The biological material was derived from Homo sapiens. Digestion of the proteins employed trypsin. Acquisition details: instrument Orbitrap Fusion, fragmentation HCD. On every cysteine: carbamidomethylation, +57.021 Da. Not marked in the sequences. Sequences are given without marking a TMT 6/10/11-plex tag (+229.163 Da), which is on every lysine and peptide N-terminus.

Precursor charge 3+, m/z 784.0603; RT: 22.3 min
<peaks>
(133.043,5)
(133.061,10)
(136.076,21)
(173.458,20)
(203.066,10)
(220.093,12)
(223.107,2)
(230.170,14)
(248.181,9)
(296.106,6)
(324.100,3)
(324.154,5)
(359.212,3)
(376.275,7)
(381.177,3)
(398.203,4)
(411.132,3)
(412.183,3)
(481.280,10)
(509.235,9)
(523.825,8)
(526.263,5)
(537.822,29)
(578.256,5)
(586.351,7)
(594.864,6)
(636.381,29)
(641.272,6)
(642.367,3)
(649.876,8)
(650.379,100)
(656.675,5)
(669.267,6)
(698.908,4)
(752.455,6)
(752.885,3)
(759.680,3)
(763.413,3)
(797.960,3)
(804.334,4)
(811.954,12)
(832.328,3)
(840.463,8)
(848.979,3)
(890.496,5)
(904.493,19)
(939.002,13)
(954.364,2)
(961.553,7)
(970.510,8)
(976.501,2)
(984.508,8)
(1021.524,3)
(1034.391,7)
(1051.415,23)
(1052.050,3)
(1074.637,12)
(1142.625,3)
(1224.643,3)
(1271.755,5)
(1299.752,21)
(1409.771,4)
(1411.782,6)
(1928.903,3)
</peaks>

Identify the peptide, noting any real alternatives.
ENMKLPQPPEGQCYSN
Reliability: 99%

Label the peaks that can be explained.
[(133.043, "imm C(cam)"), (133.061, "y1"), (136.076, "imm Y"), (203.066, "y2-NH3"), (220.093, "y2"), (230.170, "whole tag"), (296.106, "int(CY-CO)"), (324.100, "int(CY)"), (324.154, "int(PPE)"), (359.212, "b1"), (381.177, "int(PPEG)"), (411.132, "int(CYS)"), (412.183, "int(PEGQ)"), (481.280, "b4++"), (509.235, "int(PPEGQ)"), (537.822, "b5++"), (586.351, "b6++"), (650.379, "b7++"), (669.267, "int(PPEGQC)"), (698.908, "b8++"), (811.954, "b10++"), (840.463, "b11++"), (904.493, "b12++"), (954.364, "y8"), (961.553, "b4"), (984.508, "b13++"), (1034.391, "y9-NH3"), (1051.415, "y9"), (1074.637, "b5"), (1271.755, "a7"), (1299.752, "b7")]

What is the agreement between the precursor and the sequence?
Error +3.9 ppm vs. calculated m/z 784.0572.

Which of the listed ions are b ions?
b1, b4, b5, b6, b7, b8, b10, b11, b12 and b13.

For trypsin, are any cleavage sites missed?
Yes, 1; the enzyme did not cut after K4.